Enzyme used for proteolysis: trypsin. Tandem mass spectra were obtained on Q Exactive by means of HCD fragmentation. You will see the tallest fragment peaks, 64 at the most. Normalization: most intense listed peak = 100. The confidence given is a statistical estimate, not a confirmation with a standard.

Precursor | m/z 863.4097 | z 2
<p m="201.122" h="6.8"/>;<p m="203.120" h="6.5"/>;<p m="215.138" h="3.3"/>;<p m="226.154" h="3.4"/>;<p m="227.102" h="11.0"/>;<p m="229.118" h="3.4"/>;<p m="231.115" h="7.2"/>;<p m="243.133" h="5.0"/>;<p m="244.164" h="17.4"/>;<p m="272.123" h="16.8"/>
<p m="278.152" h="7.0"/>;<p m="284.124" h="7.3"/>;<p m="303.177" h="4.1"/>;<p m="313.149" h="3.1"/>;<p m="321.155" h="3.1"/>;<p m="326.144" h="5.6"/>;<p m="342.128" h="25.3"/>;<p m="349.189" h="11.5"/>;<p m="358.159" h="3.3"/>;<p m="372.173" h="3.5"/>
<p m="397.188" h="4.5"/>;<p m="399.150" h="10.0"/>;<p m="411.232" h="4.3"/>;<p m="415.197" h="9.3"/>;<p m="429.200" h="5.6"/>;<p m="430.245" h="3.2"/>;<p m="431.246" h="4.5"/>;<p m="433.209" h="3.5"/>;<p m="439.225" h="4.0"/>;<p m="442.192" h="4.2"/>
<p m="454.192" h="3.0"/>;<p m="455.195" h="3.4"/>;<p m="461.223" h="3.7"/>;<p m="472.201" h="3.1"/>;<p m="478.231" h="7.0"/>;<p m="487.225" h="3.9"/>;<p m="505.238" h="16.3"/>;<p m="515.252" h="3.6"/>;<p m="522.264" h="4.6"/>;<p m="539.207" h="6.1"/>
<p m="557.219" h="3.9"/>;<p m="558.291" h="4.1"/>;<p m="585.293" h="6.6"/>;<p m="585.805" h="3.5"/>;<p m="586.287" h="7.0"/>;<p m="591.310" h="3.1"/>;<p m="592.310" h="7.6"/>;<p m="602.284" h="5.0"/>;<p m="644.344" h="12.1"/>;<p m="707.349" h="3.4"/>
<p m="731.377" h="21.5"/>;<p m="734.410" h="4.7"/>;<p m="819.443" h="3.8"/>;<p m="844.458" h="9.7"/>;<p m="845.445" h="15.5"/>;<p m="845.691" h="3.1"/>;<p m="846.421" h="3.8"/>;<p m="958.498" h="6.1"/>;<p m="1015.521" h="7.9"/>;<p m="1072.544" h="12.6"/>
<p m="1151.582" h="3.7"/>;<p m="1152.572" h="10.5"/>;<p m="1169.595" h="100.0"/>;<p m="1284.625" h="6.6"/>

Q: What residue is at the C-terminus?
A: R, arginine.

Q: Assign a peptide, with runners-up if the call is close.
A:
1. TGGPEDPGGNLSGGNIQR | secure

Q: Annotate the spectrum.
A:
y12: 1169.595
int. PED: 342.128
y7: 731.377
y11: 1072.544
y6: 644.344
int. PE: 227.102
y12-NH3: 1152.572
int. GPED: 399.150
y8: 844.458
y10: 1015.521
int. GPE: 284.124
int. LS: 201.122
y13: 1284.625
b6-H2O: 539.207
y9: 958.498
int. PGGN: 326.144
b5: 442.192
y2: 303.177
int. PGGNL: 439.225
b6: 557.219
y12-H2O: 1151.582
b4: 313.149

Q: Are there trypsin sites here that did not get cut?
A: Zero missed sites.

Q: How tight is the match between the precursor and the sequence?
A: The calculated m/z is 863.4112, so the error is -1.7 ppm.